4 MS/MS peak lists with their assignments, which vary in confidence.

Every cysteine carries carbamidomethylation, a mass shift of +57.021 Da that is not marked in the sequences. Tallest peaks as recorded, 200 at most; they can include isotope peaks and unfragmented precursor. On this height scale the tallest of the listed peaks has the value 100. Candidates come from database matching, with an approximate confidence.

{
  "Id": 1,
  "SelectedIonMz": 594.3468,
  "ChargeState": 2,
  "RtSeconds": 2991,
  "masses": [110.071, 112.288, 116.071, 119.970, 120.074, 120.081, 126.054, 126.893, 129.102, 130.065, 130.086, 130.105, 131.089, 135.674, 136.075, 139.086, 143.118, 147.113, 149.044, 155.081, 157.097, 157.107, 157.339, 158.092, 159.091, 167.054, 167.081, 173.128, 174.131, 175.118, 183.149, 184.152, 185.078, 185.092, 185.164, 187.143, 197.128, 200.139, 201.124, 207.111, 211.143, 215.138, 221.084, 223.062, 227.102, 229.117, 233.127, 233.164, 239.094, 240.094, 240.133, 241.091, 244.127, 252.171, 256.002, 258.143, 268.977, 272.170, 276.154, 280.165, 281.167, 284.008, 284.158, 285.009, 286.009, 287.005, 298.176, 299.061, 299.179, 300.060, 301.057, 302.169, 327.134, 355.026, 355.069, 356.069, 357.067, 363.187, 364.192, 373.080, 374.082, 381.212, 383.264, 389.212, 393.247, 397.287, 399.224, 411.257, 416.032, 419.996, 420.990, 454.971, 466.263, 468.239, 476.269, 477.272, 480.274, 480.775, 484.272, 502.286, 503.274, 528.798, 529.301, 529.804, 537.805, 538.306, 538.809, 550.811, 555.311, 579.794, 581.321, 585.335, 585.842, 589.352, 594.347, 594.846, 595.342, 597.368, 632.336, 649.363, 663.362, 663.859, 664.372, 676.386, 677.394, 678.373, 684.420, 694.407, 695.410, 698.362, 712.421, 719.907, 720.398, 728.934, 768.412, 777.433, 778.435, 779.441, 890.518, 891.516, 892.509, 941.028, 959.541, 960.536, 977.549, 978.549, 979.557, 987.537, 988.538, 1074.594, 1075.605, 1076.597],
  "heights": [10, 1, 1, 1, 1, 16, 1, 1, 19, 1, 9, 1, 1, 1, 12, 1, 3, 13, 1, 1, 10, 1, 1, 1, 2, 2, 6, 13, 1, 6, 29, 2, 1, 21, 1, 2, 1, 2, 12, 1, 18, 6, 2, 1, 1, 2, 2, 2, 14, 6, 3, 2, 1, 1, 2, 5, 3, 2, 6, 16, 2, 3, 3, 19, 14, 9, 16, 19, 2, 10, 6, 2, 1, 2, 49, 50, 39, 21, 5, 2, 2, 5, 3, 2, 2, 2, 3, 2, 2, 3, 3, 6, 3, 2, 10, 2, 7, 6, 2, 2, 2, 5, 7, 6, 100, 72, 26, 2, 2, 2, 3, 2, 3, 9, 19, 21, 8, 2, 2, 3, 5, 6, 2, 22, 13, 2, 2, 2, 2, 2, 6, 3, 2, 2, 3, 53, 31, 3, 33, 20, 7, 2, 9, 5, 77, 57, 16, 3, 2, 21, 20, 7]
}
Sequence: LPSLTSLLSEK (confident)
Assignments:
y1 +K	147.113
y2 +E	276.154
y3 +S	363.187
y4 +L	476.269
y5 +L	589.352
y6 +S	676.386
y7 +T	777.433
y8 +L	890.518
y9 +S	977.549
y10 +P	1074.594
y10(2+)	537.805
b2 +LP	211.143
b3 +S	298.176
b4 +L	411.257
b7 +TSL	712.421
y1-H2O	129.102
y1-NH3	130.086
y2-H2O	258.143
y9-H2O	959.541
y9-H2O(2+)	480.274
y10-H2O(2+)	528.798
b3-H2O	280.165
b4-H2O	393.247
b6-H2O	581.321
b7-H2O	694.407
a2	183.149
a4	383.264
precursor-H2O(2+)	585.335
precursor(2+)	594.347
internal-PS-CO	157.097
internal-PS-H2O	167.081
internal-SL-CO	173.128
internal-PS	185.092
internal-LT-CO	187.143
internal-LT-H2O	197.128
internal-SL	201.124
internal-LT	215.138
internal-SLT-H2O	284.158
internal-SLT	302.169
internal-PSLT	399.224
y1-H2O 13C	130.105
y1-NH3 13C	131.089
internal-SL-CO 13C	174.131
a2 13C	184.152
b3-H2O 13C	281.167
b3 13C	299.179
y3 13C	364.192
y4 13C	477.272
y9-H2O(2+) 13C	480.775
y10-H2O(2+) 13C	529.301
y10-H2O(2+) 13C2	529.804
y10(2+) 13C	538.306
y10(2+) 13C2	538.809
precursor-H2O(2+) 13C	585.842
precursor(2+) 13C	594.846
y6 13C	677.394
y7 13C	778.435
y7 13C2	779.441
y8 13C	891.516
y9-H2O 13C	960.536
y9 13C	978.549
y9 13C2	979.557
y10 13C	1075.605

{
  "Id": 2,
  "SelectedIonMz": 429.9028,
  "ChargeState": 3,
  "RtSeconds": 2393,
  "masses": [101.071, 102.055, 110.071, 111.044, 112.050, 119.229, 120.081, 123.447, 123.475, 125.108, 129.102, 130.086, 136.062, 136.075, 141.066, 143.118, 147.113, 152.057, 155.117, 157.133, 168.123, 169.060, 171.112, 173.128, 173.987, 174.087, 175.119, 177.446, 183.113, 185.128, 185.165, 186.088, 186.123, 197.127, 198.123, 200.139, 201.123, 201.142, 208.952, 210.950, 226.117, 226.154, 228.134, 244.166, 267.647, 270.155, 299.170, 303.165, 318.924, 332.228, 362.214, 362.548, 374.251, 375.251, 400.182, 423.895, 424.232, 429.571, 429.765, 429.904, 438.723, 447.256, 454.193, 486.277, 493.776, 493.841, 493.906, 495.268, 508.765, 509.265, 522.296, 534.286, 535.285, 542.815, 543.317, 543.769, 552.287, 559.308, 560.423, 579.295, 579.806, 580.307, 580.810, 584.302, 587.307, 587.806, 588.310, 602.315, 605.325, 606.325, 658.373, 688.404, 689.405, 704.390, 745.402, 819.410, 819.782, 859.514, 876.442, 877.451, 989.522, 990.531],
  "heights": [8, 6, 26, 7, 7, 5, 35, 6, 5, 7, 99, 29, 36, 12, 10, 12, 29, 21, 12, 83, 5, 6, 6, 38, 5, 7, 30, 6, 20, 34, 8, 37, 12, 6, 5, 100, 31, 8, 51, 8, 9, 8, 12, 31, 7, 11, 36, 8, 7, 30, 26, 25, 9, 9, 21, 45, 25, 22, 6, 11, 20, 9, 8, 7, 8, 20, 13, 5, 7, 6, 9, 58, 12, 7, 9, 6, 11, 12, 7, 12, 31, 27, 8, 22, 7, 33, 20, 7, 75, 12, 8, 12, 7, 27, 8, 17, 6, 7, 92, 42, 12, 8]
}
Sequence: LANLGDVASDGKK (confident)
Assignments:
y1 +K	147.113
y3 +GK	332.228
y4 +D	447.256
y5 +S	534.286
y5(2+)	267.647
y6 +A	605.325
y6(2+)	303.165
y7 +V	704.390
y8 +D	819.410
y9 +G	876.442
y9(2+)	438.723
y10 +L	989.522
y10(2+)	495.268
y11(2+) +N	552.287
y12(2+) +A	587.806
b2 +LA	185.128
b3 +N	299.170
b6 +LGD	584.302
y1-H2O	129.102
y1-NH3	130.086
y6-H2O	587.307
y11-NH3(2+)	543.769
y12-NH3(2+)	579.295
a2	157.133
precursor-H2O(3+)	423.895
internal-LG-CO	143.118
internal-LG	171.112
internal-AN	186.088
internal-GK	186.123
internal-NL-CO	200.139
internal-NL	228.134
internal-NLGD	400.182
internal-NL-CO 13C	201.142
precursor-H2O(3+) 13C	424.232
y5 13C	535.285
y12(2+) 13C	588.310
y6 13C	606.325
y9 13C	877.451
y10 13C	990.531

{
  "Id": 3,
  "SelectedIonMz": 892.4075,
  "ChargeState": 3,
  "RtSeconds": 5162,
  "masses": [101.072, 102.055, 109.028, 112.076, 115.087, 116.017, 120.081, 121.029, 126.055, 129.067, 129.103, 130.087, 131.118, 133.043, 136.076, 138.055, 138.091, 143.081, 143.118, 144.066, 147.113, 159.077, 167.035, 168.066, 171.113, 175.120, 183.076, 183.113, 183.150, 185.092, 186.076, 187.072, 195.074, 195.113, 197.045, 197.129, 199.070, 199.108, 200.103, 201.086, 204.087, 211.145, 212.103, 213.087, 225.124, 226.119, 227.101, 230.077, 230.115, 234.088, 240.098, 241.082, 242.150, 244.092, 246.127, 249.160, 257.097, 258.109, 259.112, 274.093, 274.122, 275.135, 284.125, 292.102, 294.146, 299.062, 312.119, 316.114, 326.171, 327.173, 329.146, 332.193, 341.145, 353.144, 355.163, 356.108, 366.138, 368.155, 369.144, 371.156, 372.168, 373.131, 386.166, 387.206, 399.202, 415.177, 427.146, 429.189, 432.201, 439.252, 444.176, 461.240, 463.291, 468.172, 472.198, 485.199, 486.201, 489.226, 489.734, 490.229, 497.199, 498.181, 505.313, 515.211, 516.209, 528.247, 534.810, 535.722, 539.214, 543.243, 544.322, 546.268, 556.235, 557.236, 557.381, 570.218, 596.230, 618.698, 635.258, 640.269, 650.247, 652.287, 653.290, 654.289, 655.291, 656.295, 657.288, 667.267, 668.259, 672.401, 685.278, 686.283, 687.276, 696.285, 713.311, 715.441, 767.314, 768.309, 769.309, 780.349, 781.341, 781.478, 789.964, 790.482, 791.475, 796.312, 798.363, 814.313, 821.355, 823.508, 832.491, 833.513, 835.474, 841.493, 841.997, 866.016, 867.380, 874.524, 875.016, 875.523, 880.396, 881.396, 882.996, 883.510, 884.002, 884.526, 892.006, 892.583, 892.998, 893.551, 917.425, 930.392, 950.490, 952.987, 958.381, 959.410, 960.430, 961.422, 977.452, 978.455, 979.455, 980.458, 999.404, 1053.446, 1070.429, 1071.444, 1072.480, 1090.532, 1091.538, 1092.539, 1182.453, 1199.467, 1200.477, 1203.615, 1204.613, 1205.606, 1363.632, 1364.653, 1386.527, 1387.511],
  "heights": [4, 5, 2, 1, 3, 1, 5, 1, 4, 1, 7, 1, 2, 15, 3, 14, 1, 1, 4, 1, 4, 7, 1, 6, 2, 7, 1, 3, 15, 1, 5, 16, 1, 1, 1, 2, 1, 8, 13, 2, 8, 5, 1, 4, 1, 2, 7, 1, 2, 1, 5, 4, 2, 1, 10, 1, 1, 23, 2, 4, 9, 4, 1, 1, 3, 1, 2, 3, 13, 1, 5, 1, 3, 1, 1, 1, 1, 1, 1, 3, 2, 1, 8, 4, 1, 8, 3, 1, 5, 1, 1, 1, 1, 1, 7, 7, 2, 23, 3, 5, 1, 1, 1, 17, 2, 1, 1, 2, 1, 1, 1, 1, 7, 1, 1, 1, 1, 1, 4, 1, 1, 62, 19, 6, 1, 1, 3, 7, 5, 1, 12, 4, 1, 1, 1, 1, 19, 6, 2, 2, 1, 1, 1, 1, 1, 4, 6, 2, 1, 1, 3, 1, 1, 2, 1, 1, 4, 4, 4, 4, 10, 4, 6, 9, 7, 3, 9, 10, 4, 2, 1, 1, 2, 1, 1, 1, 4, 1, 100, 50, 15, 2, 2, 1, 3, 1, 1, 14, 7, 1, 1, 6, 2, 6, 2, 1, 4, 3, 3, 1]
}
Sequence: DAAQEPTGN[Deamidated]NAEICLLPLDYGPCR (tentative) or DAAQEPTGNN[Deamidated]AEICLLPLDYGPCR (tentative)
Assignments, taking the likeliest candidate:
y1 +R	175.120
y3 +PC	432.201
y4 +G	489.226
y5 +Y	652.287
y6 +D	767.314
y7 +L	880.396
y8 +P	977.452
y9 +L	1090.532
y10 +L	1203.615
y11 +C	1363.632
b2 +DA	187.072
b3 +A	258.109
b4 +Q	386.166
b5 +E	515.211
b7 +PT	713.311
b10 +GN[Deamidated]N	999.404
b11 +A	1070.429
b12 +E	1199.467
y3-NH3	415.177
y4-NH3	472.198
y5-NH3	635.258
y8-NH3	960.430
y19-NH3(2+)	1072.480
b3-H2O	240.098
b4-H2O	368.155
b4-NH3	369.144
b5-H2O	497.199
b5-NH3	498.181
b7-NH3	696.285
b12-NH3	1182.453
a2	159.077
a3	230.115
internal-AA-CO	115.087
internal-AA	143.081
internal-PT-CO	171.113
internal-AE-H2O	183.076
internal-LP-CO	183.150
internal-PT	199.108
internal-AQ	200.103
internal-AE	201.086
internal-LP	211.145
internal-EP	227.101
internal-N[Deamidated]N	230.077
internal-IC-CO	246.127
internal-IC	274.122
internal-PLD	326.171
internal-AQE	329.146
internal-QEP	355.163
internal-PTGN[Deamidated]	371.156
internal-ICL	387.206
internal-LPLD	439.252
internal-PTGN[Deamidated]N	485.199
internal-PTGN[Deamidated]NA	556.235
imm Q	101.072
imm E	102.055
imm C(cam)	133.043
imm Y	136.076
b3 13C	259.112
internal-PLD 13C	327.173
internal-PTGN[Deamidated]N 13C	486.201
y4 13C	490.229
internal-PTGN[Deamidated]NA 13C	557.236
y5 13C	653.290
y5 13C2	654.289
y5 13C3	655.291
y7 13C	881.396
y8 13C	978.455
y8 13C2	979.455
y8 13C3	980.458
y9 13C	1091.538
y9 13C2	1092.539
b12 13C	1200.477
y10 13C	1204.613
y10 13C2	1205.606

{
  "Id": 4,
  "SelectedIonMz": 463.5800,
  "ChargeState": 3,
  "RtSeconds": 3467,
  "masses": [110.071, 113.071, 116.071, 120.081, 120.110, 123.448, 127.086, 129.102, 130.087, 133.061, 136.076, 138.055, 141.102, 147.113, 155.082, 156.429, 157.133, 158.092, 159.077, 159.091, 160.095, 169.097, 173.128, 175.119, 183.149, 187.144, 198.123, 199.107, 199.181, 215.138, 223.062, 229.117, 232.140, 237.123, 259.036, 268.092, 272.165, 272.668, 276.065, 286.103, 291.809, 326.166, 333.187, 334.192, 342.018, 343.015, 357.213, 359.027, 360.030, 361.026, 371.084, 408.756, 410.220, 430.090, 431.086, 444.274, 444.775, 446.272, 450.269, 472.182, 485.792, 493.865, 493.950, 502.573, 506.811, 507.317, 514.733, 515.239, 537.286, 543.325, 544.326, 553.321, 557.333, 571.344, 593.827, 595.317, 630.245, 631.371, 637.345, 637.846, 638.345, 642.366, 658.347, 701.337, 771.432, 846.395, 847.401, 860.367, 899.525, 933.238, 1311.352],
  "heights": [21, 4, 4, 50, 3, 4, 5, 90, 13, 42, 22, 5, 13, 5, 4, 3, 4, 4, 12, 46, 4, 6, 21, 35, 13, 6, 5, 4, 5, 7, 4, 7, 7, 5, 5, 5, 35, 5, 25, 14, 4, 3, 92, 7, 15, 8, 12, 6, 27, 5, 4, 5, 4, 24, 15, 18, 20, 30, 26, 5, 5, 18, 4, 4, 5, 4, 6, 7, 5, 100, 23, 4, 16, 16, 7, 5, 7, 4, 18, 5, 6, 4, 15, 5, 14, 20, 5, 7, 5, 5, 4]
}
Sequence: DCTLKLDPITGR (confident)
Assignments:
y1 +R	175.119
y2 +G	232.140
y3 +T	333.187
y4 +I	446.272
y5 +P	543.325
y5(2+)	272.165
y6 +D	658.347
y7 +L	771.432
y8 +K	899.525
y8(2+)	450.269
y9(2+) +L	506.811
y10(2+) +T	557.333
y11(2+) +C	637.345
b2 +DC	276.065
b7	846.395
y1-NH3	158.092
b4-H2O	472.182
internal-KLD	357.213
y5(2+) 13C	272.668
y3 13C	334.192
y9(2+) 13C	507.317
y5 13C	544.326
y11(2+) 13C	637.846
y11(2+) 13C2	638.345
b7 13C	847.401

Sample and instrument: Material from Homo sapiens was analysed. Fragmentation = HCD.